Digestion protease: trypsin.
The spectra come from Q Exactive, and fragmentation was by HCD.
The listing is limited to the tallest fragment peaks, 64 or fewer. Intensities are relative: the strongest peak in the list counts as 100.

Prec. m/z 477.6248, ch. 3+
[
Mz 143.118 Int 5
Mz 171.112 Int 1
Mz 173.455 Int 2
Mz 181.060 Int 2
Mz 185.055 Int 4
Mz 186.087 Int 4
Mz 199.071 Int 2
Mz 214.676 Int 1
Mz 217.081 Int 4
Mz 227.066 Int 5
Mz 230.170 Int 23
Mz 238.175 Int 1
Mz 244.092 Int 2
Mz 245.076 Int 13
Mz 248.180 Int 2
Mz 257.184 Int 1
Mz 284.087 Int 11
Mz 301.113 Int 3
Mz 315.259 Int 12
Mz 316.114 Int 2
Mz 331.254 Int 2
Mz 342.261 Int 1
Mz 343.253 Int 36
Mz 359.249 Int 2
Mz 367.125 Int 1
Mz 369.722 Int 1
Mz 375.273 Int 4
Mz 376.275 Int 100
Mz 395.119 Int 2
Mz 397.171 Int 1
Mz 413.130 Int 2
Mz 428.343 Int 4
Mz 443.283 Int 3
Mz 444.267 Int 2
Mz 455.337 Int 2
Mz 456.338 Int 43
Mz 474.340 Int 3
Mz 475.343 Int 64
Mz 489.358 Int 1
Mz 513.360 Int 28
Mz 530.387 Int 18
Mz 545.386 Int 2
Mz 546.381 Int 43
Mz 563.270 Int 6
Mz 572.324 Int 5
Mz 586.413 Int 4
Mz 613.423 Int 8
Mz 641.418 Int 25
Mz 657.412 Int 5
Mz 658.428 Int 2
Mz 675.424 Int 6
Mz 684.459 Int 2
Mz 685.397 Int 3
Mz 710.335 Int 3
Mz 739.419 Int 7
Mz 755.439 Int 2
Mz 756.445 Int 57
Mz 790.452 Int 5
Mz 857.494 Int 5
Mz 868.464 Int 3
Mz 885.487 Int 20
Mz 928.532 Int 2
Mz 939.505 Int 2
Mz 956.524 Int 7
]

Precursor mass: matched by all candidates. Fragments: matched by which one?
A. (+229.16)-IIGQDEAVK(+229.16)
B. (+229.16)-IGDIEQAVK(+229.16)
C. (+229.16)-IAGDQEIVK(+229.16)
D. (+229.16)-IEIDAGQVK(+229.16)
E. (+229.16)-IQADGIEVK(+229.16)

Candidate A, (+229.16)-IIGQDEAVK(+229.16). Matched b and y ions by option: 13 for A, 7 for B, 5 for C, 5 for D and 5 for E.

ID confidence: confident, 99%
Peak labels: 143.12 = internal-IG-CO, 171.11 = internal-IG, 186.09 = internal-GQ, 217.08 = internal-DE-CO, 227.07 = internal-DE-H2O, 230.17 = tag ion, 238.18 = y2++, 244.09 = internal-QD, 245.08 = internal-DE, 301.11 = internal-GQD, 315.26 = a1, 316.11 = internal-DEA, 343.25 = b1, 359.25 = y1-NH3, 376.28 = y1, 428.34 = a2, 456.34 = b2, 475.34 = y2, 513.36 = b3, 546.38 = y3, 613.42 = a4, 641.42 = b4, 657.41 = y4-H2O, 675.42 = y4, 739.42 = b5-NH3, 756.45 = b5, 790.45 = y5, 857.49 = a6, 868.46 = b6-NH3, 885.49 = b6, 928.53 = a7, 939.51 = b7-NH3, 956.52 = b7